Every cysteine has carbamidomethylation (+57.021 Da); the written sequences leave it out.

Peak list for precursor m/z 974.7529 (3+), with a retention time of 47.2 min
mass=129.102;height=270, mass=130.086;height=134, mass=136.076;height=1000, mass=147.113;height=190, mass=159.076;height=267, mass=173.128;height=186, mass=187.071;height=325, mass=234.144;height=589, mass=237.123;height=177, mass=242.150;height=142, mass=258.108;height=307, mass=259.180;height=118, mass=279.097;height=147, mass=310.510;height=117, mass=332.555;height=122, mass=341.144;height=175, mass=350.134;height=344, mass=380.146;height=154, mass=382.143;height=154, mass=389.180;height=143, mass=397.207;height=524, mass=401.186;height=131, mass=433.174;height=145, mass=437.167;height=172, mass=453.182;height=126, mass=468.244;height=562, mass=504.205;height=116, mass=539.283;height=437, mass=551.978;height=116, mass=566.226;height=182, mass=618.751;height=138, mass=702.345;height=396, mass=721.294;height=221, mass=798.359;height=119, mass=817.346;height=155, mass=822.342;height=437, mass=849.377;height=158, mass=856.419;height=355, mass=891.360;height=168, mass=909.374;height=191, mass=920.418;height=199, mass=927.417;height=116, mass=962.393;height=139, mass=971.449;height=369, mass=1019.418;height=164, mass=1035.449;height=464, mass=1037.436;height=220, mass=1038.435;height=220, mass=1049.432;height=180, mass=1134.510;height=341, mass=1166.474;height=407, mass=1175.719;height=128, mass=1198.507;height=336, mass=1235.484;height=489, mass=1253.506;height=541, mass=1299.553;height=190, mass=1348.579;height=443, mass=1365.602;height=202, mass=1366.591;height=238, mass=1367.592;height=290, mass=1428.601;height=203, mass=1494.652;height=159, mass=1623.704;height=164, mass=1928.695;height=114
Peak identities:
* 147.113 = y1 +K
* 234.144 = y2 +S
* 397.207 = y3 +Y
* 468.244 = y4 +A
* 539.283 = y5 +A
* 702.345 = y6 +Y
* 849.377 = y7 +M[+15.9949]
* 920.418 = y8 +A
* 1035.449 = y9 +D
* 1198.507 = y10 +Y
* 1299.553 = y11 +T
* 1428.601 = y12 +E
* 187.071 = b2 +DA
* 350.134 = b3 +Y
* 437.167 = b4 +S
* 721.294 = b6 +FH
* 822.342 = b7 +T
* 909.374 = b8 +S
* 1037.436 = b9 +Q
* 1166.474 = b10 +E
* 1253.506 = b11 +S
* 1366.591 = b12 +L
* 1494.652 = b13 +Q
* 1623.704 = b14 +E
* 129.102 = y1-H2O
* 130.086 = y1-NH3
* 856.419 = y8-CH4SO
* 971.449 = y9-CH4SO
* 1134.510 = y10-CH4SO
* 566.226 = b5-H2O
* 891.360 = b8-H2O
* 1019.418 = b9-H2O
* 1348.579 = b12-H2O
* 159.076 = a2
* 242.150 = int. LQ
* 258.108 = int. QE
* 279.097 = int. YD
* 380.146 = int. TYD
* 382.143 = int. AM[+15.9949]Y
* 453.182 = int. AM[+15.9949]YA
* 136.076 = imm. Y
* 1038.435 = b9 M+1
* 1367.592 = b12 M+1
Candidates, best first: {"DAYSFHTSQESLQETYDAM[+15.9949]YAAYSK": "99%"}
Formula: C128H180N30O47S | Calculated mass: 2921.2338 Da | Protein's organism: Escherichia coli | Residues whose order the peaks leave open: D1-A2, F5-H6

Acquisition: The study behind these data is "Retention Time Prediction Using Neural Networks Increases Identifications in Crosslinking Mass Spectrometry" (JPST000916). Organism(s): Escherichia coli. E. coli K-12 lysate SEC-fractionated, crosslinked with DSS, pooled, reduced/alkylated, LysC/trypsin digested, SCX and hSAX fractionated; nano-RP C18 50 cm LC, Q Exactive HF (or Fusion Lumos), top10 stepped-HCD, precursors z=3-6. Conditions of this sample: material: Fanconi anaemia monoubiquitin ligase complex; extract: SCX fractionation; fraction: SCX 25 to 28. The proteins underwent trypsin digestion.